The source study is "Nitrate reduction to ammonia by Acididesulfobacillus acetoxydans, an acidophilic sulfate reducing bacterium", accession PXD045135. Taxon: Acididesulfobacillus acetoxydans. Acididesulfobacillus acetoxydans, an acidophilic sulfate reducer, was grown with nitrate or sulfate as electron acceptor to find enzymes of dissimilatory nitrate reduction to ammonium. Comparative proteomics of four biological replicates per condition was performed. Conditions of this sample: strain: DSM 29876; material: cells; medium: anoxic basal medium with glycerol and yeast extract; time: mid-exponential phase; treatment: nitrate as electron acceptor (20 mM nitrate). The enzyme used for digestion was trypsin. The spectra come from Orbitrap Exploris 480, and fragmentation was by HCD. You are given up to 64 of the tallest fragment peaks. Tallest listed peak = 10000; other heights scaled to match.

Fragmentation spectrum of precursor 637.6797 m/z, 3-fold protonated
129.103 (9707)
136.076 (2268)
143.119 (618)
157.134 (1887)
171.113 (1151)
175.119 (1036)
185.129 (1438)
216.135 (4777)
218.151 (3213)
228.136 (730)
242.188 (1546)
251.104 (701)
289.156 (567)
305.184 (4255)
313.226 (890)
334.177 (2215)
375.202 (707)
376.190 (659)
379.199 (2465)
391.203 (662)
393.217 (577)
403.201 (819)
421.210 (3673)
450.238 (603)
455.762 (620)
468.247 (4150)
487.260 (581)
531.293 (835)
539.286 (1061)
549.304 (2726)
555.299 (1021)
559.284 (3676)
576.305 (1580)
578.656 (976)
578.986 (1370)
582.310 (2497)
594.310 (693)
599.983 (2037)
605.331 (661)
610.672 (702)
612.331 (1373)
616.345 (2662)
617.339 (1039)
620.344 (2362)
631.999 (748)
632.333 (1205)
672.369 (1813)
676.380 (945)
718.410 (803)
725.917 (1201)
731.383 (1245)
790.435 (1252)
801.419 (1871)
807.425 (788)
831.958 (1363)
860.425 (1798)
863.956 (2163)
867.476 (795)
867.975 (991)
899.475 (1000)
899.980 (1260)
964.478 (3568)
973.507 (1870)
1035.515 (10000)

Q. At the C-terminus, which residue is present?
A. Arginine, written R.

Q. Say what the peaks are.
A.
* 616.345 = precursor-64^3
* 582.310 = b10-17^2
* 863.956 = y14^2
* 599.983 = y15^3
* 157.134 = a2
* 973.507 = y8
* 860.425 = y7
* 576.305 = y14^3
* 185.129 = b2
* 612.331 = y10^2
* 831.958 = y14-64^2
* 899.980 = y15^2 iso1
* 790.435 = y13^2
* 731.383 = y6
* 632.333 = precursor-17^3 iso1
* 725.917 = y12^2
* 617.339 = y5
* 175.119 = y1
* 899.475 = y15^2
* 867.975 = y15-64^2 iso1
* 676.380 = y11^2
* 867.476 = y15-64^2
* 807.425 = b7-18
* 631.999 = precursor-17^3
* 375.202 = y3
* 487.260 = y8^2

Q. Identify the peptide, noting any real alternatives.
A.
1. LAM[Oxidation]EVKHILENNKAER (prob. 0.99)